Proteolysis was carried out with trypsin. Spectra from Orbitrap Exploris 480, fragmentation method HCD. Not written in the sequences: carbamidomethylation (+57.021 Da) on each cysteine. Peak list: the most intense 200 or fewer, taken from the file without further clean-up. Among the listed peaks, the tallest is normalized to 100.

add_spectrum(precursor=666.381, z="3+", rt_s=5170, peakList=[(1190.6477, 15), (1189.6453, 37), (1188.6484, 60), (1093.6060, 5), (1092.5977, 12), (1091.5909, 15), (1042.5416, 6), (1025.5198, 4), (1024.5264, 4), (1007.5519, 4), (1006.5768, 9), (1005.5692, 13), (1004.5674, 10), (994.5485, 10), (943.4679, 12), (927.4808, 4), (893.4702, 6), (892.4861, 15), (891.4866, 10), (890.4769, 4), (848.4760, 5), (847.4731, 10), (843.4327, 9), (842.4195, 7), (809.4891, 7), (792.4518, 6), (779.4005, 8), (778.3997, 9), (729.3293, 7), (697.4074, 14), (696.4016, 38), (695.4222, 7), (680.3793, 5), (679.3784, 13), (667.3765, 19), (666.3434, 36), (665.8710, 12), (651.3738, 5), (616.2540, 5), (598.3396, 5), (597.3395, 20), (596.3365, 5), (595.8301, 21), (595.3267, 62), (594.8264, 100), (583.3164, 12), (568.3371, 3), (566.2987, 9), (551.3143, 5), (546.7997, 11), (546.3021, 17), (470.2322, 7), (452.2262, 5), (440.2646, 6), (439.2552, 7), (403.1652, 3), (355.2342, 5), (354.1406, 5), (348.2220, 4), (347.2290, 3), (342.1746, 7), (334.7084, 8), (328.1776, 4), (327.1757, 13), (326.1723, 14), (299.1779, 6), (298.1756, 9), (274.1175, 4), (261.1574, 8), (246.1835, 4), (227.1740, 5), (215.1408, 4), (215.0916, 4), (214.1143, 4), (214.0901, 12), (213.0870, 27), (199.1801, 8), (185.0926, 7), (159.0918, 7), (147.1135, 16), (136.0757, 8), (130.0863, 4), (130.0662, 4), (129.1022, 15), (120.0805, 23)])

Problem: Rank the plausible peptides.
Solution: LIQQNVIPPFCNLLTVK (confidence 99%)

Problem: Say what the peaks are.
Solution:
594.8264	y10++
595.3267	y10++ M+1
1188.6484	y10
696.4016	b6
1189.6453	y10 M+1
120.0805	imm F
595.8301	y10++ M+2
597.3395	b5
546.3021	y9++
147.1135	y1
1190.6477	y10 M+2
1091.5909	y9
129.1022	y1-H2O
697.4074	b6 M+1
679.3784	b6-NH3
1092.5977	y9 M+1
546.7997	y9++ M+1
994.5485	y8
847.4731	y7
199.1801	a2
809.4891	b7
792.4518	b7-NH3
227.1740	b2
616.2540	PPFCN internal
651.3738	y11++
355.2342	b3
680.3793	b6-NH3 M+1
1093.6060	y9 M+2
596.3365	y10++ M+3
598.3396	b5 M+1
848.4760	y7 M+1
130.0863	y1-NH3
246.1835	y2
215.1408	LT internal
347.2290	y3

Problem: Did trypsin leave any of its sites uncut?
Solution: No site was missed.